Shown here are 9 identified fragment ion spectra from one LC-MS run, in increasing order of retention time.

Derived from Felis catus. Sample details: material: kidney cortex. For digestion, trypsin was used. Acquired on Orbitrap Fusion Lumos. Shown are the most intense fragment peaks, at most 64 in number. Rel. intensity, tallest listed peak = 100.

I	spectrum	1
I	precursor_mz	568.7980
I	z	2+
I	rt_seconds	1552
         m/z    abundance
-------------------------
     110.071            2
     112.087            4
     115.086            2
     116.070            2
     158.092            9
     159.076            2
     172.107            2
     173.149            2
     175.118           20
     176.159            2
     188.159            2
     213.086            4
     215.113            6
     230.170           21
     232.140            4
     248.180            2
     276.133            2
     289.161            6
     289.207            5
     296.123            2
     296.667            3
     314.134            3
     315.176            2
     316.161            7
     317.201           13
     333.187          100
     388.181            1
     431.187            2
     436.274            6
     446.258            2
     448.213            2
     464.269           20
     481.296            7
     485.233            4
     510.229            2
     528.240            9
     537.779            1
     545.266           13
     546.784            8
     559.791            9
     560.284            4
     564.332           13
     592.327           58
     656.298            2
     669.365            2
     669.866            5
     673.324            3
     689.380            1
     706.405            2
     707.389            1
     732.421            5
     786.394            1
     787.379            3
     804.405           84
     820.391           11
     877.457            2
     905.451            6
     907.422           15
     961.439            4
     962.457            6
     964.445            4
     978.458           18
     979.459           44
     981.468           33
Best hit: [TMT6plex]-SFQPDTGR
Confidence: confident
Matched peaks: {"y1": 175.12, "y2": 232.14, "y3": 333.19, "y4": 448.21, "y5": 545.27, "y6": 673.32, "y7": 820.39, "b1": 317.20, "b2": 464.27, "b3": 592.33, "b4": 689.38, "b5": 804.41, "b6": 905.45, "y1-NH3": 158.09, "y2-NH3": 215.11, "y3-H2O": 315.18, "y3-NH3": 316.16, "y4-NH3": 431.19, "y5-NH3": 528.24, "y6-NH3": 656.30, "b2-H2O": 446.26, "b5-H2O": 786.39, "b5-NH3": 787.38, "a1": 289.21, "a2": 436.27, "a3": 564.33, "a6": 877.46, "prec-H2O 2+": 559.79, "prec-NH3 2+": 560.28, "internal TG": 159.08, "internal PD": 213.09, "internal FQ": 276.13, "internal PDT-H2O": 296.12, "internal PDT": 314.13, "R-NH3 immonium": 112.09, "cleaved tag": 230.17}

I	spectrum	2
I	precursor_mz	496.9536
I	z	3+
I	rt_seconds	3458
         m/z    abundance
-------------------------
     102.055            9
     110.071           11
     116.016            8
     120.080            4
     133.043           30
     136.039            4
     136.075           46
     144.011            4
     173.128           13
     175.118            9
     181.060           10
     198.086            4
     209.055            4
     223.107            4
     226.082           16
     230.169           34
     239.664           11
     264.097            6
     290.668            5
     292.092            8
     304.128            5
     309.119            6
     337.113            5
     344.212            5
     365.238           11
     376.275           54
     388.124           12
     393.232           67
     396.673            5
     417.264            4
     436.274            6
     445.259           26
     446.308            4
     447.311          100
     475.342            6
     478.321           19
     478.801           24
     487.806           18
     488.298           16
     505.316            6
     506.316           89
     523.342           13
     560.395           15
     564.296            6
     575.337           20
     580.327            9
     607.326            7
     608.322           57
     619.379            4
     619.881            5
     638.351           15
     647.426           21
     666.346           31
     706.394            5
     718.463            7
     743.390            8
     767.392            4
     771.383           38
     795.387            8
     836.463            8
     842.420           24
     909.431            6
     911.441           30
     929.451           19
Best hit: [TMT6plex]-NTYYASIAK[TMT6plex]
Confidence: confident
Matched peaks: {"y1": 376.28, "y2": 447.31, "y3": 560.40, "y4": 647.43, "y5": 718.46, "b1": 344.21, "b2": 445.26, "b3": 608.32, "b4": 771.38, "b5": 842.42, "b6": 929.45, "b6-H2O": 911.44, "a2": 417.26, "a3": 580.33, "a4": 743.39, "Y immonium": 136.08, "cleaved tag": 230.17}

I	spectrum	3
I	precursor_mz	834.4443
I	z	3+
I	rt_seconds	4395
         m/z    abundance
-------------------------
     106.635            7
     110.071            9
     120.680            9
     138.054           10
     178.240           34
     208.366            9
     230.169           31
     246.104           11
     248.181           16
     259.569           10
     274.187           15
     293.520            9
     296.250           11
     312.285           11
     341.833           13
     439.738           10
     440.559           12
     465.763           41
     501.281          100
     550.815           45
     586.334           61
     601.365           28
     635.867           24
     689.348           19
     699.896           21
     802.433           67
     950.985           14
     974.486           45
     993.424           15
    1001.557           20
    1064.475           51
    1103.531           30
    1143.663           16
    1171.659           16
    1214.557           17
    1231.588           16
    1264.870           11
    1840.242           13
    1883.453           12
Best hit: [TMT6plex]-DRGTGLTAVAVQEGNSDVVEVR
Confidence: probable
Matched peaks: {"y2": 274.19, "y5": 601.37, "y9": 974.49, "y10": 1103.53, "y11": 1231.59, "b7 2+": 465.76, "b8": 1001.56, "b8 2+": 501.28, "b9 2+": 550.82, "b10": 1171.66, "b10 2+": 586.33, "b11 2+": 635.87, "b12 2+": 699.90, "b17 2+": 950.99, "y11-NH3": 1214.56, "a10": 1143.66, "cleaved tag": 230.17}

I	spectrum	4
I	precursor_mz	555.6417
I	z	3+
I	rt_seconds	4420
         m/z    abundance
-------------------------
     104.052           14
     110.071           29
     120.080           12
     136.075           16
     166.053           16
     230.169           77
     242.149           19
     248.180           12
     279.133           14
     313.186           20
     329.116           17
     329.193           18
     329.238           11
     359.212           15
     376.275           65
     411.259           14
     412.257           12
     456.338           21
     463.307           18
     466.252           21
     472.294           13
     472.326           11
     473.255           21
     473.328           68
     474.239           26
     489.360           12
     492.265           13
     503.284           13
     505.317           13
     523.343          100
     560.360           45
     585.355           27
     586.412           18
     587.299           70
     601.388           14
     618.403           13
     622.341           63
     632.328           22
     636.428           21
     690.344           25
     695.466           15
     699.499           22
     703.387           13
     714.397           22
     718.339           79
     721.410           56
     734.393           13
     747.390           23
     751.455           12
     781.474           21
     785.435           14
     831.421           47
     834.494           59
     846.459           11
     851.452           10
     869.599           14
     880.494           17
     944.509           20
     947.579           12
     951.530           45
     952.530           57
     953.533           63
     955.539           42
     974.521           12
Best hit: [TMT6plex]-M[Oxidation]LQEVQMPSK[TMT6plex]
Confidence: probable
Matched peaks: {"y1": 376.28, "y2": 463.31, "y3": 560.36, "b4": 747.39, "b5": 846.46, "b6": 974.52, "M immonium": 104.05, "cleaved tag": 230.17}

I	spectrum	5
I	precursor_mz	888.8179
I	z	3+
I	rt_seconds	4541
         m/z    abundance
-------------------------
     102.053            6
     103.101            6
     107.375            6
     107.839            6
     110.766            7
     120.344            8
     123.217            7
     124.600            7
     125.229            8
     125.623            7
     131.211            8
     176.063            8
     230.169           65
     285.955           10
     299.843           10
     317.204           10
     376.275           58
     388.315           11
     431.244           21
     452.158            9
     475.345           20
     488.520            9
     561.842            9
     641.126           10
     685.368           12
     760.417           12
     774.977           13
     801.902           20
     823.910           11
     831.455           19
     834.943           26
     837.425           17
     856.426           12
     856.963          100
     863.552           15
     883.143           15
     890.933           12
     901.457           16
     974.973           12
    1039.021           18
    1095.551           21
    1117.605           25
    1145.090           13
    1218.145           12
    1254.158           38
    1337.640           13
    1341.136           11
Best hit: [TMT6plex]-SNPSENEEK[TMT6plex]EAQFQLVK[TMT6plex]
Confidence: confident
Matched peaks: {"y1": 376.28, "y2": 475.35, "y5": 863.55, "y9 2+": 774.98, "y15 2+": 1117.61, "b1": 317.20, "b2": 431.24, "b10 2+": 801.90, "b11 2+": 837.43, "b12 2+": 901.46, "b13 2+": 974.97, "b14 2+": 1039.02, "b15 2+": 1095.55, "b16 2+": 1145.09, "prec-NH3 3+": 883.14, "cleaved tag": 230.17}

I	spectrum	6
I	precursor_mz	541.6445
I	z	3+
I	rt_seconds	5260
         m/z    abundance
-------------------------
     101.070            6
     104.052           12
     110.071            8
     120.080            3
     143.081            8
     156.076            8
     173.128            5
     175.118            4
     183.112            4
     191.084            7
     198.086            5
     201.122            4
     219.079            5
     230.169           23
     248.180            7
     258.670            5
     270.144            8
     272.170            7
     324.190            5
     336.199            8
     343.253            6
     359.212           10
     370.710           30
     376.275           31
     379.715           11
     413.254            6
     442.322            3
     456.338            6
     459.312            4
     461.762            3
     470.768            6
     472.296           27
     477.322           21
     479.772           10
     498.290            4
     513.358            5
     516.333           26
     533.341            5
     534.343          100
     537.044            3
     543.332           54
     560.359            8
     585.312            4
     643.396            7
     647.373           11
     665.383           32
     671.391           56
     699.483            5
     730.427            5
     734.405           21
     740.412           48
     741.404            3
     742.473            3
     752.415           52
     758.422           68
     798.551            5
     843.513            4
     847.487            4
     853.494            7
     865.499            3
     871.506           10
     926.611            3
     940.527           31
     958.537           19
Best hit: [TMT6plex]-ELAQSLSMGTK[TMT6plex]
Confidence: confident
Matched peaks: {"y1": 376.28, "y2": 477.32, "y3": 534.34, "y4": 665.38, "y5": 752.42, "y6": 865.50, "b1": 359.21, "b2": 472.30, "b3": 543.33, "b4": 671.39, "b5": 758.42, "b6": 871.51, "b7": 958.54, "y2-H2O": 459.31, "y3-H2O": 516.33, "y3-H2O 2+": 258.67, "y4-H2O": 647.37, "y4-H2O 2+": 324.19, "y5-H2O": 734.41, "y6-H2O": 847.49, "b5-H2O": 740.41, "b6-H2O": 853.49, "b7-H2O": 940.53, "a4": 643.40, "a5": 730.43, "a6": 843.51, "internal SL-CO": 173.13, "internal SL-H2O": 183.11, "internal SM-CO": 191.08, "internal SL": 201.12, "internal SM": 219.08, "Q immonium": 101.07, "M immonium": 104.05, "cleaved tag": 230.17}

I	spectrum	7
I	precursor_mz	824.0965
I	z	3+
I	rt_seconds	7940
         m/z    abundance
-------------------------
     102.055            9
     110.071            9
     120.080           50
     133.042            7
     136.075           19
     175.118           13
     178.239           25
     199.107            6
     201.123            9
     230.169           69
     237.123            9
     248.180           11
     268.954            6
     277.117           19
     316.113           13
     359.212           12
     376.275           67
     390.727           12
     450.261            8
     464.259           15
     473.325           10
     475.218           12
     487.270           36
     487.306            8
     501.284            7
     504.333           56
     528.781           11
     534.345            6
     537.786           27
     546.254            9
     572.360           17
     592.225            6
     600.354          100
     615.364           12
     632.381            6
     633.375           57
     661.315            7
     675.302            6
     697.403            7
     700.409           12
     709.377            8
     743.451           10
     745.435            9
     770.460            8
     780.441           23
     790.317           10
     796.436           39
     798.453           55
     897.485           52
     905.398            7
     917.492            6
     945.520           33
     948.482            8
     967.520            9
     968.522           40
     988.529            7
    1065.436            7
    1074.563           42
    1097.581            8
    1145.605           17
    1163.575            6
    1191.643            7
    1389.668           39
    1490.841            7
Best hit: [TMT6plex]-EQLPTFEAEDIATYEQK[TMT6plex]
Confidence: confident
Matched peaks: {"y1": 376.28, "y2": 504.33, "y3": 633.38, "y4": 796.44, "y5": 897.49, "y6": 968.52, "b1": 359.21, "b2": 487.27, "b3": 600.35, "b4": 697.40, "b5": 798.45, "b6": 945.52, "b7": 1074.56, "b8": 1145.61, "b10": 1389.67, "y2-NH3": 487.31, "y3-H2O": 615.36, "b5-H2O": 780.44, "a3": 572.36, "a5": 770.46, "internal PT": 199.11, "internal FE": 277.12, "internal AED": 316.11, "internal PTFE": 475.22, "internal PTFEA": 546.25, "E immonium": 102.06, "F immonium": 120.08, "Y immonium": 136.08, "cleaved tag": 230.17}

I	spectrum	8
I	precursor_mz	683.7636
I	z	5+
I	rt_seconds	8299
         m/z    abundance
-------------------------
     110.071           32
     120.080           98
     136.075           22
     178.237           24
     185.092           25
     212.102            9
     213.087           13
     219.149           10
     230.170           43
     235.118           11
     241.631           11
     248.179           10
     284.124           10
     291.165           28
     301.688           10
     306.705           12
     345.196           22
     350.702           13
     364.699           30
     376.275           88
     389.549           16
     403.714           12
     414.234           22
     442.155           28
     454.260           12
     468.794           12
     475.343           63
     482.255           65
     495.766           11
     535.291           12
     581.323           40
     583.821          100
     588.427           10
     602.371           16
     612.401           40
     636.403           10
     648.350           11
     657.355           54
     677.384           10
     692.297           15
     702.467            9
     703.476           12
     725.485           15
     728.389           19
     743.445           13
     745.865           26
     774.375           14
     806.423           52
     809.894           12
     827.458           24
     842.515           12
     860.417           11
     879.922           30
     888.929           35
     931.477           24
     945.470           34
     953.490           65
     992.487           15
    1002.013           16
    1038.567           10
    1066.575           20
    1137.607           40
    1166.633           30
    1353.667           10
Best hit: [TMT6plex]-DHVFVYFTDHGATGILVFPNDDLHVK[TMT6plex]
Confidence: confident
Matched peaks: {"y1": 376.28, "y2": 475.34, "y3": 612.40, "y3 2+": 306.71, "y4": 725.49, "y7 2+": 535.29, "y8": 1166.63, "y8 2+": 583.82, "y8 3+": 389.55, "y9 2+": 657.36, "b1": 345.20, "b2": 482.26, "b2 2+": 241.63, "b3": 581.32, "b3 2+": 291.17, "b4": 728.39, "b4 2+": 364.70, "b5": 827.46, "b5 2+": 414.23, "b6 2+": 495.77, "b9": 1353.67, "b10 2+": 745.87, "b11 2+": 774.38, "b12 2+": 809.89, "b13 2+": 860.42, "b14 2+": 888.93, "b15 2+": 945.47, "b16 2+": 1002.01, "y9-H2O 2+": 648.35, "b14-H2O 2+": 879.92, "a2": 454.26, "internal PN": 212.10, "internal PNDD": 442.16, "internal PNDDLH": 692.30, "H immonium": 110.07, "F immonium": 120.08, "Y immonium": 136.08, "cleaved tag": 230.17}

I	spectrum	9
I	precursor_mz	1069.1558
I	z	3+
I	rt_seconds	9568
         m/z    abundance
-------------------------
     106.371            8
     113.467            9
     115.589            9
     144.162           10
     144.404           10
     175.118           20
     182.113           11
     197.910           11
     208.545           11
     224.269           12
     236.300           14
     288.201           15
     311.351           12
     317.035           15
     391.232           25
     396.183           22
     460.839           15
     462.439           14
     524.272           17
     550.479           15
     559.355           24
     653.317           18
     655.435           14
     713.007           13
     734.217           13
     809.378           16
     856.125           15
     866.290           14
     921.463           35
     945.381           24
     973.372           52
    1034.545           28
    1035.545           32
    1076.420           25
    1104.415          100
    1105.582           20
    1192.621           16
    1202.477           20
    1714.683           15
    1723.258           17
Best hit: [TMT6plex]-YMEC[Carbamidomethyl]C[Carbamidomethyl]MPPPVSMAETSAIC[Carbamidomethyl]MAATVIR
Confidence: probable
Matched peaks: {"y1": 175.12, "y2": 288.20, "y5": 559.36, "y8": 921.46, "y9": 1034.55, "y10": 1105.58, "y11": 1192.62, "b2": 524.27, "b3": 653.32, "b5": 973.37, "b6": 1104.42, "a5": 945.38, "a6": 1076.42, "internal PPPV": 391.23, "y9 isotope": 1035.55}